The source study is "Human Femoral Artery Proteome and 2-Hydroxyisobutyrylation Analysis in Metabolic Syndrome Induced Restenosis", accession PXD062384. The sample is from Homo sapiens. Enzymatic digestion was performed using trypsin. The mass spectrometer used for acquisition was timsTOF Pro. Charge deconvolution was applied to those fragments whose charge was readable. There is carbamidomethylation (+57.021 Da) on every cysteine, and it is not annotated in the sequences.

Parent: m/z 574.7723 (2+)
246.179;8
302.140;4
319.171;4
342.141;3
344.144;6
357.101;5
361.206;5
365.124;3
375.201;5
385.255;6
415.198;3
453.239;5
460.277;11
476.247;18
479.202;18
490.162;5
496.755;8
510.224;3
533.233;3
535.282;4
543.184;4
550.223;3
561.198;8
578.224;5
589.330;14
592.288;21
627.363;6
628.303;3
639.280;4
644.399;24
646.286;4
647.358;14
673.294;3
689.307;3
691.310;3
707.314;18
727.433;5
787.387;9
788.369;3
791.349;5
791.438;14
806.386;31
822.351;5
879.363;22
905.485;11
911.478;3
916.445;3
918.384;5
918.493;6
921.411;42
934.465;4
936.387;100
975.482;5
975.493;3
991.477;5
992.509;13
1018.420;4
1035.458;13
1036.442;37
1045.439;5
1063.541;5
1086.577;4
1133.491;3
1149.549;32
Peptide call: LVGGDN[Deamidated]LCSGR - 99%
Elemental formula: C45H77N15O18S; Backbone bonds with an ion: 8 of 10; From protein: CD5 antigen-like (CD5L, O43866); Position in protein: 246-256
Fragment ions: 936.387 y9, 879.363 y8, 592.288 y5, 479.202 y4, 707.314 y6, 1035.458 y10, 344.144 internal DN[Deamidated]L, 822.351 y7, 918.384 y9-18, 319.171 y3, 1018.420 y10-17, 689.307 y6-18